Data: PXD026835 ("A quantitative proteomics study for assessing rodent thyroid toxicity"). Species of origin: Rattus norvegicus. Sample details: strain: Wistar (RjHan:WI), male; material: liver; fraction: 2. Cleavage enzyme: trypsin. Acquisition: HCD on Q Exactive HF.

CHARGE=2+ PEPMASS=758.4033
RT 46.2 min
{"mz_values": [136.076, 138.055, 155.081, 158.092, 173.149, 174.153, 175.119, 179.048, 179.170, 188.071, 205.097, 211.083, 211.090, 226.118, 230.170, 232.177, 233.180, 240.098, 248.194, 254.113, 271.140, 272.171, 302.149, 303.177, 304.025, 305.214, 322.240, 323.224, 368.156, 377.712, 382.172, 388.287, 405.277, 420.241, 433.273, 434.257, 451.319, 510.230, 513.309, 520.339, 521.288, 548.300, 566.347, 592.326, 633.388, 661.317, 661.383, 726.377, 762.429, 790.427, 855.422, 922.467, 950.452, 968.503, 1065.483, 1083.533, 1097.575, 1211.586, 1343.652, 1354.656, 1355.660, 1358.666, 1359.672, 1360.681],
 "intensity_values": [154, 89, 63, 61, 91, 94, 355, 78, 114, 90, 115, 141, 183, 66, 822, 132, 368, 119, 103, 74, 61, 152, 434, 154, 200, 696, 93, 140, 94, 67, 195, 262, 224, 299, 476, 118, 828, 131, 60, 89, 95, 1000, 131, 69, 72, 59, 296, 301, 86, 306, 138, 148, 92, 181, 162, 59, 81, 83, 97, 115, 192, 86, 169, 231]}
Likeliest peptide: (+304.21)-QDLEC(+57.02)DK(+304.21)
Confidence: 0.99
Molecular formula: C51[13C]14H108N12[15N]4O22S; Error: +1.6 ppm; Bonds covered: 6 of 6; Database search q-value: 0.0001; Precursor neutral mass: 1514.792 Da
Assignments: 548.300 b2; 451.319 y1; 305.214 cleaved tag; 433.273 b1; 790.427 b4; 726.377 y3; 661.383 b3; 405.277 a1; 968.503 y5; 1065.483 b6; 922.467 a5; 855.422 y4; 566.347 y2; 950.452 b5; 762.429 a4; 633.388 a3; 1083.533 y6